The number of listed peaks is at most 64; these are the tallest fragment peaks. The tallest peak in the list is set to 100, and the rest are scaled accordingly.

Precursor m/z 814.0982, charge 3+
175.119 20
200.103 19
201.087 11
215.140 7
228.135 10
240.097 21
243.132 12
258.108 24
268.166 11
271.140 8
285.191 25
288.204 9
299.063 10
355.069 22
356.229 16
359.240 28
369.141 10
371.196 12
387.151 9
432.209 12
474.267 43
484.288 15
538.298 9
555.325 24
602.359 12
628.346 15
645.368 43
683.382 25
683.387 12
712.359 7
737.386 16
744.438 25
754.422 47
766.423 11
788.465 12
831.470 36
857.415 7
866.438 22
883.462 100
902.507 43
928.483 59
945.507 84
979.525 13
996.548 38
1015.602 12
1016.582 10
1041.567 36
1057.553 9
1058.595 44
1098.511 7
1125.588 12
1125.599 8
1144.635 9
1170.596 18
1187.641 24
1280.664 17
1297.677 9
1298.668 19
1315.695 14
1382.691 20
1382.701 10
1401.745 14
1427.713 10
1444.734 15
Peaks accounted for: no ion series assigned
Peptide: unknown

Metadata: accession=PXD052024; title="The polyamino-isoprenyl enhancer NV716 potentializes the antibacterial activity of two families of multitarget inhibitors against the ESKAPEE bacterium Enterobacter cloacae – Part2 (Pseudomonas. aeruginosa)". In terms of species, the sample is from Pseudomonas aeruginosa BWHPSA046. Experimental condition: strain: PAO1; material: total cell lysate; extract: streptavidin enrichment of desthiobiotin-clicked proteins. The proteins underwent trypsin digestion. Instrument of acquisition: Q Exactive Plus. Multiply charged fragments may be listed at their singly charged m/z, since the data were charge-deconvoluted.